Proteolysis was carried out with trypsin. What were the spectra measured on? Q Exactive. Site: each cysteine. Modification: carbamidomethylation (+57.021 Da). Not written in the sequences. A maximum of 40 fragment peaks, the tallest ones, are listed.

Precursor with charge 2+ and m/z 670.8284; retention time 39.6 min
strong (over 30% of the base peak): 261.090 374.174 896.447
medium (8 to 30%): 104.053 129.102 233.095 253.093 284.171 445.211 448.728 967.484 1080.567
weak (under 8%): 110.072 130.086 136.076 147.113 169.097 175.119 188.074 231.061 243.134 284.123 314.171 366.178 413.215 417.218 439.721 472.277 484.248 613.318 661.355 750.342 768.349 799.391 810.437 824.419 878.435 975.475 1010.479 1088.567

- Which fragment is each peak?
  m/z 147.113: y_1
m/z 284.171: y_2
m/z 413.215: y_3
m/z 799.391: y_7
m/z 896.447: y_8
m/z 448.728: y_8(2+)
m/z 967.484: y_9
m/z 484.248: y_9(2+)
m/z 1080.567: y_10
m/z 261.090: b_2
m/z 374.174: b_3
m/z 445.211: b_4
m/z 129.102: y_1-18
m/z 130.086: y_1-17
m/z 878.435: y_8-18
m/z 439.721: y_8-18(2+)
m/z 233.095: a_2
m/z 417.218: a_4
m/z 169.097: int. AP
m/z 243.134: int. EL
m/z 284.123: int. PGE
m/z 314.171: int. ELA
m/z 104.053: imm. M
m/z 110.072: imm. H

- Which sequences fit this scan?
  MELAPGESIEHK, secure, 99%

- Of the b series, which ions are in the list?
  b2, b3 and b4.

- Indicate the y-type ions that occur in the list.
  y1, y2, y3, y7, y8, y9 and y10.